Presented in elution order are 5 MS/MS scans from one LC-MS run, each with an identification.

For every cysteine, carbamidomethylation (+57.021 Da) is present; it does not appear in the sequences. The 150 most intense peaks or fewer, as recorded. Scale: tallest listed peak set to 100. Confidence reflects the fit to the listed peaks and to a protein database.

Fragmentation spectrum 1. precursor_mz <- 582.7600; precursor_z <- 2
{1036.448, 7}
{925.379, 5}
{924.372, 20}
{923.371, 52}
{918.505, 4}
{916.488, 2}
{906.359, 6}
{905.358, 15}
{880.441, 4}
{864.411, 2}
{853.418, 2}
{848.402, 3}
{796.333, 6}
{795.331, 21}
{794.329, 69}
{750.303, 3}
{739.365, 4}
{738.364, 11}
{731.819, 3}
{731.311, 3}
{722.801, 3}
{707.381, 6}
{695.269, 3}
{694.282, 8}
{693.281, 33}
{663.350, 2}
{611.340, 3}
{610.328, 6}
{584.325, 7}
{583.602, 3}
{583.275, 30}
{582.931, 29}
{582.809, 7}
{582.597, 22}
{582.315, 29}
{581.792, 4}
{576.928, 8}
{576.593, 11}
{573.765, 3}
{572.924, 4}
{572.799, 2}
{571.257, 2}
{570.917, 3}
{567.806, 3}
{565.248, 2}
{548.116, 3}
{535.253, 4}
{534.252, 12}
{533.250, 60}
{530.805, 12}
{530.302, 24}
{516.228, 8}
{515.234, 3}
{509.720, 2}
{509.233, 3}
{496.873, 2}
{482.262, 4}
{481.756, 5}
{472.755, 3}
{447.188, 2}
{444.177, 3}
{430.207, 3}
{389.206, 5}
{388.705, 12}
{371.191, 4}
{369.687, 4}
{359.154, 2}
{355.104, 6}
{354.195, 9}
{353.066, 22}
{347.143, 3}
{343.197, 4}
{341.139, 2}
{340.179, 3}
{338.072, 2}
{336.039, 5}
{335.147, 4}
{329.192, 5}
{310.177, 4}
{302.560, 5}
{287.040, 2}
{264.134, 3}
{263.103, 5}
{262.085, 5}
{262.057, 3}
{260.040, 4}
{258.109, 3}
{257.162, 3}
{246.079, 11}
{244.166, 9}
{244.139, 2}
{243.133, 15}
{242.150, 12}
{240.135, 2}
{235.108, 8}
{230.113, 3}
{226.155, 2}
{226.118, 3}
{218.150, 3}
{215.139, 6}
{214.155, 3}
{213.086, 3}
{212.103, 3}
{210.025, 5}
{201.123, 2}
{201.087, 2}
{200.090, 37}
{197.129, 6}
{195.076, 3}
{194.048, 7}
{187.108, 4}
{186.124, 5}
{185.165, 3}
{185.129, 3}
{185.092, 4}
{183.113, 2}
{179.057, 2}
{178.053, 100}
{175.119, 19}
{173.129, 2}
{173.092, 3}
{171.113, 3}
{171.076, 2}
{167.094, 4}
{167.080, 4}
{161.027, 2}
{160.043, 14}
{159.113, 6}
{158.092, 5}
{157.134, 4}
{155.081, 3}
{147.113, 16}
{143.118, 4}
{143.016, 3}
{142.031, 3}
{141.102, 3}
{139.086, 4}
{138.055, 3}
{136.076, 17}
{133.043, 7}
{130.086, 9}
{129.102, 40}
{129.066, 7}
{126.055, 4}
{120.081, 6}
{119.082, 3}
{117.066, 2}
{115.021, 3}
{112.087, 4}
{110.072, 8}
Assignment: GAIETCPTCR, firm, 99%
Identified fragments: 112.087: imm. R-NH3; 129.066: b2+; 133.043: imm. C(cam); 158.092: y1-NH3+; 175.119: y1+; 214.155: a3+; 242.150: b3+; 335.147: y2+; 343.197: a4+; 347.143: y5++; 371.191: b4+; 515.234: y4-H2O+; 516.228: y4-NH3+; 533.250: y4+; 534.252: y4+ iso1; 535.253: y4+ iso2; 693.281: y5+; 694.282: y5+ iso1; 794.329: y6+; 795.331: y6+ iso1; 796.333: y6+ iso2; 905.358: y7-H2O+; 906.359: y7-H2O+ iso1; 923.371: y7+; 924.372: y7+ iso1; 925.379: y7+ iso2; 1036.448: y8+

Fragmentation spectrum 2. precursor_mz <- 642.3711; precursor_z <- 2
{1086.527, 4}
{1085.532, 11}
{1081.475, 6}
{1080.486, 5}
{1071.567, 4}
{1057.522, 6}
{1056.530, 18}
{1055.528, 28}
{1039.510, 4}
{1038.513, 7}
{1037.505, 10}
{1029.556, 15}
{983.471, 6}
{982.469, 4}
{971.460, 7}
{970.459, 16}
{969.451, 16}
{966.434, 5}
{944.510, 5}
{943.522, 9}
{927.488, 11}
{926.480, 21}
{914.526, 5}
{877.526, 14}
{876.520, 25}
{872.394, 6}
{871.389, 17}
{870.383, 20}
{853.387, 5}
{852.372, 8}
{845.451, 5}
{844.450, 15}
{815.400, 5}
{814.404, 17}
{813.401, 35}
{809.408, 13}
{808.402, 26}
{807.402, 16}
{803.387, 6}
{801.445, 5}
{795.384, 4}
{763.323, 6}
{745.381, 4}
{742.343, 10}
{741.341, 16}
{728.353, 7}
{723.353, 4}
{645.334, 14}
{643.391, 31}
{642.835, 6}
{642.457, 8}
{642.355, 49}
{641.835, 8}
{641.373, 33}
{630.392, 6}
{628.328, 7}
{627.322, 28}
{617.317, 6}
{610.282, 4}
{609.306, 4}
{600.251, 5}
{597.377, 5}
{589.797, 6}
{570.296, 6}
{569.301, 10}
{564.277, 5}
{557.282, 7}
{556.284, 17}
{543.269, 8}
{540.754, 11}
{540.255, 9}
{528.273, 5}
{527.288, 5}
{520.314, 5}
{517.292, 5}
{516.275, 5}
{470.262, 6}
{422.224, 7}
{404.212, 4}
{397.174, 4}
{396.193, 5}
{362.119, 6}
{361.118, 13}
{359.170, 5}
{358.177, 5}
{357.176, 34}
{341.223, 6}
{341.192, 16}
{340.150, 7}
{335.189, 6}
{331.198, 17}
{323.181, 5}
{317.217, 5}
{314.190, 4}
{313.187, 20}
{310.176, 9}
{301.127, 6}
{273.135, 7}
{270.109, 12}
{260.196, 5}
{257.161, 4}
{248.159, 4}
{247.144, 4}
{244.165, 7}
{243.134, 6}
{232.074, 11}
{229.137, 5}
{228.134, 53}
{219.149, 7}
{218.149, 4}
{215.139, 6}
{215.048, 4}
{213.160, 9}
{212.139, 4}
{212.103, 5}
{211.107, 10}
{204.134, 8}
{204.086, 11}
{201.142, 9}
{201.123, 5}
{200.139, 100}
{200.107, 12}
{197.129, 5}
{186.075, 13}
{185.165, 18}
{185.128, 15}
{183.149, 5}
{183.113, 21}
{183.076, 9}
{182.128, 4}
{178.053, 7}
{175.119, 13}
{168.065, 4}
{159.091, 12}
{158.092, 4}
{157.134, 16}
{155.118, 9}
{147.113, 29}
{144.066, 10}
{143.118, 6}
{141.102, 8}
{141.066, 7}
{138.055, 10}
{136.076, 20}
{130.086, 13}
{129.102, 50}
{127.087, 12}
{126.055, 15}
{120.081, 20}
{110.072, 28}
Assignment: VIQVVQTGQPSK, good, 90%
Identified fragments: 129.102: y1-H2O+; 130.086: y1-NH3+; 147.113: y1+; 185.165: a2+; 213.160: b2+; 313.187: y3-H2O+; 314.190: y3-H2O+ iso1; 331.198: y3+; 341.223: b3+; 516.275: y5+; 527.288: y10-H2O++; 728.353: y7-NH3+; 745.381: y7+; 844.450: y8+; 845.451: y8+ iso1; 943.522: y9+; 1071.567: y10+

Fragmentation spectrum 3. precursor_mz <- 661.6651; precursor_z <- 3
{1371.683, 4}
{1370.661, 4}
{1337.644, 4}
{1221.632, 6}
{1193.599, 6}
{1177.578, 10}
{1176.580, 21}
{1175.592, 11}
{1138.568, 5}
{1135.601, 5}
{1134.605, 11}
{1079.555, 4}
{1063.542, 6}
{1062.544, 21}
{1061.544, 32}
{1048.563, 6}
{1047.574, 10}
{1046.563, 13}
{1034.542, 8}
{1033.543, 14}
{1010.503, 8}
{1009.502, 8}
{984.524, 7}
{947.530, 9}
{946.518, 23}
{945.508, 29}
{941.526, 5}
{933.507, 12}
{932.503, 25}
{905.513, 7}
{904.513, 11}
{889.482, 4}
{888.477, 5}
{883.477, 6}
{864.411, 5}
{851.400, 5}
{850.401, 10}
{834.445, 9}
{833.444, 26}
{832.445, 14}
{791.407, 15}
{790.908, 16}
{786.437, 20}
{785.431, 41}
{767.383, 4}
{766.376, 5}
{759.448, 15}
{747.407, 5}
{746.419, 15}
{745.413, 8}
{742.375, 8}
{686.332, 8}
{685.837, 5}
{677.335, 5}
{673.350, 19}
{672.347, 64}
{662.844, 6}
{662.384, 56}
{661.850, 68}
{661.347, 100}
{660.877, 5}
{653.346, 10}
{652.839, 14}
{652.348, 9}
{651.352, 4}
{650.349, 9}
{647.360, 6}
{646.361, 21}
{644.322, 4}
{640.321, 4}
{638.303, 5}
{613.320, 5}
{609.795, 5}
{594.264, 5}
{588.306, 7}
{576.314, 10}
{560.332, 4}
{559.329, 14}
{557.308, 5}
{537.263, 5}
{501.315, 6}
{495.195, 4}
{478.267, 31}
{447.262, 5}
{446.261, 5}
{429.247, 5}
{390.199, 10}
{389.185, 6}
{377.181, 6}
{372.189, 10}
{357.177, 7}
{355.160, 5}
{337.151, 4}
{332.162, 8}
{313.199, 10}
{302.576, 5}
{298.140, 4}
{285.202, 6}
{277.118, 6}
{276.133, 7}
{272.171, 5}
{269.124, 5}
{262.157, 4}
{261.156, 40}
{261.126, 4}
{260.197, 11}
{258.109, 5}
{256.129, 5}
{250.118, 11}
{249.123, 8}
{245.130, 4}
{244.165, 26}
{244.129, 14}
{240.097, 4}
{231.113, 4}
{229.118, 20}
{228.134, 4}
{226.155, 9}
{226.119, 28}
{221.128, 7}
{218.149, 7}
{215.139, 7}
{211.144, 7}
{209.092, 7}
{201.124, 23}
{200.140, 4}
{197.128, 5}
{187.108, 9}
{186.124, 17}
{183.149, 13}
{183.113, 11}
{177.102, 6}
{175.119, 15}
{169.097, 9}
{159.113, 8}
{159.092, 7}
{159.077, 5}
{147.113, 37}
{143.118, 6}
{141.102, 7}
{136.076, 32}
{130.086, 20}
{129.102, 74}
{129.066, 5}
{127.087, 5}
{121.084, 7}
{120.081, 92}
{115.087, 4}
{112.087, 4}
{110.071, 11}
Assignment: LDSSPIEQETHGIFGQPK, firm, 99%
Identified fragments: 110.071: imm. H; 120.081: imm. F; 121.084: imm. F iso1; 129.102: y1-H2O+; 130.086: y1-NH3+; 147.113: y1+; 201.124: a2+; 226.155: y2-H2O+; 229.118: b2+; 244.165: y2+; 298.140: b3-H2O+; 429.247: y4+; 576.314: y5+; 613.320: b6+; 685.837: y12++; 686.332: y12++ iso1; 746.419: y7+; 790.908: y14++; 791.407: y14++ iso1; 883.477: y8+; 984.524: y9+; 1370.661: y12+
Further peaks fit a co-eluting peptide: GAFTGEISPAMIK [z=2] - 129.066: b2+; 260.197: y2+; 276.133: b3+; 377.181: b4+; 559.329: y5+; 646.361: y6+; 759.448: y7+; 945.508: y9+

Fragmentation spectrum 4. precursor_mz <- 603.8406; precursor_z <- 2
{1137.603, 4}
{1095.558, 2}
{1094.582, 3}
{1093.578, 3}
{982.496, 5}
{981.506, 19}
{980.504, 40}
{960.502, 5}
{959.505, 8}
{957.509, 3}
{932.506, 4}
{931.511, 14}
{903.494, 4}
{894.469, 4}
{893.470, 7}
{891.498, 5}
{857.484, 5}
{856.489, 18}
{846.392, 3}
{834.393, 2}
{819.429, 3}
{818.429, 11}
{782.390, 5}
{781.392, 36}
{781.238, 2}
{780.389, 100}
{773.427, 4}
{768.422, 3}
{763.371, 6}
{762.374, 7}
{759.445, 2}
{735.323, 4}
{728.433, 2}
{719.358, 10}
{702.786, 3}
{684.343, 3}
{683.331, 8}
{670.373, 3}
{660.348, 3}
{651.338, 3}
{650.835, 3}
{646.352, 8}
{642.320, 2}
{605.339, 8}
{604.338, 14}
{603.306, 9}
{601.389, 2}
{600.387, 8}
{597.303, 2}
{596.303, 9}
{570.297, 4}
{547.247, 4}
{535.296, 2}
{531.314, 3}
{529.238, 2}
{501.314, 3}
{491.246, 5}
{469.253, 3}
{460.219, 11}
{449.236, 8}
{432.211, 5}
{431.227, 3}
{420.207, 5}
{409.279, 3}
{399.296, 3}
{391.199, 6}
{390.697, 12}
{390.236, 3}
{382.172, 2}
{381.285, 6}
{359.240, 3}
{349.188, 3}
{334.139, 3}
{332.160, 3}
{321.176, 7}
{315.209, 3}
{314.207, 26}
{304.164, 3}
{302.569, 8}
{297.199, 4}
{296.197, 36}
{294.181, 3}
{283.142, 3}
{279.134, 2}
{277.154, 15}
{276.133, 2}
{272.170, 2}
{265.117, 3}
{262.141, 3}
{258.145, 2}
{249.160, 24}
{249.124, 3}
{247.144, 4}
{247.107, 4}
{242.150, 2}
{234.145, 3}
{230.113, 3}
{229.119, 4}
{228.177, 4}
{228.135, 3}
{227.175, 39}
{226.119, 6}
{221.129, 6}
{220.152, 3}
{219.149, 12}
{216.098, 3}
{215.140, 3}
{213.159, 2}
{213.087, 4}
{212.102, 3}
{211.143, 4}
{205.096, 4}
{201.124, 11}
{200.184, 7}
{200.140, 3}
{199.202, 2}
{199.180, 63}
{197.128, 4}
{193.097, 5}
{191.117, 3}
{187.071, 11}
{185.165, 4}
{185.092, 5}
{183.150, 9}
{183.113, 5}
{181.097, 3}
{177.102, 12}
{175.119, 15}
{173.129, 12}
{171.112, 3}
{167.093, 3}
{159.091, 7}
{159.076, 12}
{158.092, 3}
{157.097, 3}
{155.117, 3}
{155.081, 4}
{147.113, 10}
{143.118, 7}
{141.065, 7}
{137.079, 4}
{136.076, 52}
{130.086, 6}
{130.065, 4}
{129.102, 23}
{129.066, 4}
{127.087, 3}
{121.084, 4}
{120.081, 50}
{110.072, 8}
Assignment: LLSLPSFQSSK, firm, 99%
Identified fragments: 120.081: imm. F; 121.084: imm. F iso1; 129.102: y1-H2O+; 130.086: y1-NH3+; 147.113: y1+; 157.097: internal PS-CO; 173.129: internal LS-CO; 183.113: internal LS-H2O; 183.150: internal LP-CO; 185.092: internal PS; 199.180: a2+; 200.184: a2+ iso1; 201.124: internal LS; 211.143: internal LP; 216.098: internal QS; 227.175: b2+; 228.177: b2+ iso1; 234.145: y2+; 276.133: internal FQ; 296.197: b3-H2O+; 297.199: b3-H2O+ iso1; 314.207: b3+; 315.209: b3+ iso1; 321.176: y3+; 332.160: internal PSF; 390.697: y7++; 391.199: y7++ iso1; 409.279: b4-H2O+; 431.227: y4-H2O+; 432.211: y4-NH3+; 449.236: y4+; 460.219: internal PSFQ; 547.247: internal PSFQS; 596.303: y5+; 597.303: y5+ iso1; 683.331: y6+; 762.374: y7-H2O+; 763.371: y7-H2O+ iso1; 780.389: y7+; 781.392: y7+ iso1; 782.390: y7+ iso2; 893.470: y8+; 894.469: y8+ iso1; 980.504: y9+; 981.506: y9+ iso1; 1093.578: y10+; 1094.582: y10+ iso1

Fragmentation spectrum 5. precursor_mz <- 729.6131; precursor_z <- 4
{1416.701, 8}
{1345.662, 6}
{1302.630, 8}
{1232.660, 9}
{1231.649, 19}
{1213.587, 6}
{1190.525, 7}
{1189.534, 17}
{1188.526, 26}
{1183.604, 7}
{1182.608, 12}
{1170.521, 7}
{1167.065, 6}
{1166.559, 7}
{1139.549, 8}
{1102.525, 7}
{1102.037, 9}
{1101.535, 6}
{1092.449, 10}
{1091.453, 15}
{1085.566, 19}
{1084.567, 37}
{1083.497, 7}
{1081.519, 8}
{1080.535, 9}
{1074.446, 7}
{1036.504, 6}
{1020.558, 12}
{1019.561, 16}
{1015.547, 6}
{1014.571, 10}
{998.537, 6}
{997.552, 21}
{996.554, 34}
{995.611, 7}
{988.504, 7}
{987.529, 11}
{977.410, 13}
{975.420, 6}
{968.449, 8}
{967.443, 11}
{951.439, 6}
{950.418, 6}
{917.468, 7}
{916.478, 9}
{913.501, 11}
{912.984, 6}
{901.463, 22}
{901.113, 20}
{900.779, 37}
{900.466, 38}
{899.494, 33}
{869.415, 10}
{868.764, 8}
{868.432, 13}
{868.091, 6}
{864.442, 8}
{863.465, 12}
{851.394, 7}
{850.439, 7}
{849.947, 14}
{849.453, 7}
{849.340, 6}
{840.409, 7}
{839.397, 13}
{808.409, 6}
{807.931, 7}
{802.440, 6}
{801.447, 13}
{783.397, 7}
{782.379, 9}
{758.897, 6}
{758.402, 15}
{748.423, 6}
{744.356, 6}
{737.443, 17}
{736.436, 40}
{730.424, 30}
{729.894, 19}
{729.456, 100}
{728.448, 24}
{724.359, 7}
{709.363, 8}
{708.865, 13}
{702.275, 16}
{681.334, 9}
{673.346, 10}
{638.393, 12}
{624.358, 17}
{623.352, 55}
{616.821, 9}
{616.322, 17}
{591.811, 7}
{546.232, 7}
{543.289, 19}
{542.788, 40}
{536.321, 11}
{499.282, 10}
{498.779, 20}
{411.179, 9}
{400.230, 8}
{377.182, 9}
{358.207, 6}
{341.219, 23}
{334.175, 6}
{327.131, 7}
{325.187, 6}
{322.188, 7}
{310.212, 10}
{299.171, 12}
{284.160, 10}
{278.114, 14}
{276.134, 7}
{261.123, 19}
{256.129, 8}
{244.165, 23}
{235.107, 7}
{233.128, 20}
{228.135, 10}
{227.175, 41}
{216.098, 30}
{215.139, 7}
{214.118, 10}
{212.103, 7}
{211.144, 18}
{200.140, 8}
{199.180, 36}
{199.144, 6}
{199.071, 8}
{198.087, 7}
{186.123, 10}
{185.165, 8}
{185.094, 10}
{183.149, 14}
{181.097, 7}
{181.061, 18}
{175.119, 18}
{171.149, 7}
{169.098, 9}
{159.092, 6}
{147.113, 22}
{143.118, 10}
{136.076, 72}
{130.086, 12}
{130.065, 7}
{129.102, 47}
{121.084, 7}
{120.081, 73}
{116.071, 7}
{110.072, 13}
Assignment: SDNRNDFQNPLVVAYYGVDYVKNPK, firm, 99%
Identified fragments: 120.081: imm. F; 121.084: imm. F iso1; 129.102: y1-H2O+; 130.086: y1-NH3+; 136.076: imm. Y; 147.113: y1+; 244.165: y2+; 310.212: internal PLV; 325.187: internal NPL; 334.175: internal VAY; 358.207: y3+; 546.232: b9++; 591.811: y10++; 673.346: y11++; 702.275: b6+; 708.865: y12++; 709.363: y12++ iso1; 748.423: y6+; 758.402: y13++; 758.897: y13++ iso1; 807.931: y14++; 849.340: b7+; 863.465: y7+; 912.984: y16++; 977.410: b8+; 1019.561: y9+; 1020.558: y9+ iso1; 1074.446: b9-NH3+; 1091.453: b9+; 1092.449: b9+ iso1; 1182.608: y10+; 1183.604: y10+ iso1; 1188.526: b10+; 1189.534: b10+ iso1; 1213.587: y21-NH3++; 1345.662: y11+; 1416.701: y12+

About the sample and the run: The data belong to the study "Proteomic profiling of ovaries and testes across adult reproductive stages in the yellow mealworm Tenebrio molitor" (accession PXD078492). organism=Tenebrio molitor. The study profiles the proteomes of adult yellow mealworm gonads to follow reproductive ageing. Ovaries and testes were taken from one eclosion cohort at 1, 20 and 50 days after eclosion: newly emerged adults, peak oviposition and post-peak. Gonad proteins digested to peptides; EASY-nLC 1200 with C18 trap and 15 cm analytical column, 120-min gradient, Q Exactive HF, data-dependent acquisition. The sample: material: ovary; time: 1 days post-eclosion. The enzyme used for digestion was trypsin. Instrument: Q Exactive HF (fragmentation by HCD).